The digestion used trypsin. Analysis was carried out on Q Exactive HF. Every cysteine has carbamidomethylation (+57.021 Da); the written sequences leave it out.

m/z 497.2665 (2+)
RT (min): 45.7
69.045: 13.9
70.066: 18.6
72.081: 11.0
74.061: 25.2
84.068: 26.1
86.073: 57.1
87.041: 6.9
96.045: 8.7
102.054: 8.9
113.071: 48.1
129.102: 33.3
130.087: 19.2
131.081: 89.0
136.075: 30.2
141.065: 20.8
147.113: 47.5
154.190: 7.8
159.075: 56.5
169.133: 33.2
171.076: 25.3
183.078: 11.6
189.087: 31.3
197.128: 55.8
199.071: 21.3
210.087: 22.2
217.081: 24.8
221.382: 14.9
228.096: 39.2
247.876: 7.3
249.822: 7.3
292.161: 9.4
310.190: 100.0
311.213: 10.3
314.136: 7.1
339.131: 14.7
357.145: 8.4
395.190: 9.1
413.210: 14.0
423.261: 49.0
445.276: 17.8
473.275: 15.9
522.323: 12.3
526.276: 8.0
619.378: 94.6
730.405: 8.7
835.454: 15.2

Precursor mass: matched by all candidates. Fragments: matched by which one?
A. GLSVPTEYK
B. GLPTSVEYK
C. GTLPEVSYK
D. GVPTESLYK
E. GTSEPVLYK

(E)
Number of matched b and y ions: 1 for A, 1 for B, 3 for C, 2 for D and 7 for E.

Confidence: near certain, 99%
Fragment matches: imm(P) (70.066); imm(V) (72.081); imm(T) (74.061); imm(E) (102.054); y1-18 (129.102); y1-17 (130.087); a2 (131.081); imm(Y) (136.075); b2-18 (141.065); y1 (147.113); b2 (159.075); PV-28 internal (169.133); TS-18 internal (171.076); TS internal (189.087); PV internal (197.128); SE-18 internal (199.071); SE internal (217.081); b3-18 (228.096); y2-18 (292.161); y5^2+ (310.190); b4-18 (357.145); y3 (423.261); PVLY internal (473.275); y4 (522.323); y5 (619.378); y6-18 (730.405); y7 (835.454)